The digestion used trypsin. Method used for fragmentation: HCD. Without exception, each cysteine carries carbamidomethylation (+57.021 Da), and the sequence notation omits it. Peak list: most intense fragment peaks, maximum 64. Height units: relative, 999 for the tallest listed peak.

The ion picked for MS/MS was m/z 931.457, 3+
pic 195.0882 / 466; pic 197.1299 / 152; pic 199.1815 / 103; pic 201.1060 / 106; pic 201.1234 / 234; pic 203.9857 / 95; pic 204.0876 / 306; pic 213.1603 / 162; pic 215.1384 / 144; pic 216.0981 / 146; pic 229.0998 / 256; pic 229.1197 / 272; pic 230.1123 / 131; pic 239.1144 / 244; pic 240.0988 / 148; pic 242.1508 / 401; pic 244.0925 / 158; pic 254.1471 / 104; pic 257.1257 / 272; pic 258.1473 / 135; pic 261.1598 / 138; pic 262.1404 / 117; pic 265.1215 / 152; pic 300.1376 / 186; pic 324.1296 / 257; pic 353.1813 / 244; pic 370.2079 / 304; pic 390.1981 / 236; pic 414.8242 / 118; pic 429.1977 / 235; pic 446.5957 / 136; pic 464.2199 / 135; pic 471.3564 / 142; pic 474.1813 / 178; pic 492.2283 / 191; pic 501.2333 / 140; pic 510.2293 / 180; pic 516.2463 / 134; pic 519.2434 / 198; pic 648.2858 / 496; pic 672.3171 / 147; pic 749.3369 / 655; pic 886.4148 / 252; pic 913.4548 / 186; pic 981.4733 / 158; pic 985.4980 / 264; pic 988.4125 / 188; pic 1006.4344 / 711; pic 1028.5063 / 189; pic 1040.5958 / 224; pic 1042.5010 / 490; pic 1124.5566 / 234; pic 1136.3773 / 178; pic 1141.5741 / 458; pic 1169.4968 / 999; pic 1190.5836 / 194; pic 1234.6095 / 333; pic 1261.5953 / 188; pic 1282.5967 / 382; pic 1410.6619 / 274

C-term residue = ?
The residue is lysine (K).

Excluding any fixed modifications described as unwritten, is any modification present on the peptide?
No modification to report.

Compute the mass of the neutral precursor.
In daltons, 2791.349, from (m/z − 1.00728) × 3.

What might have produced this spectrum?
LAEDLQTDVGVIQQLYEQTEENEK
Match probability: 99%

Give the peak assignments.
DL-CO internal at 201.12; VI internal at 213.16; EN-CO internal at 216.10; DL internal at 229.12; QT internal at 230.11; LQ internal at 242.15; EN internal at 244.09; QQ internal at 257.13; y2-H2O at 258.15; IQQ internal at 370.21; y3 at 390.20; b4 at 429.20; TEEN internal at 474.18; y4-H2O at 501.23; y4 at 519.24; y5 at 648.29; y6 at 749.34; b8 at 886.41; b9 at 985.50; y8-H2O at 988.41; y8 at 1006.43; b10 at 1042.50; b11-NH3 at 1124.56; b11 at 1141.57; y9 at 1169.50; y10 at 1282.60; y11 at 1410.66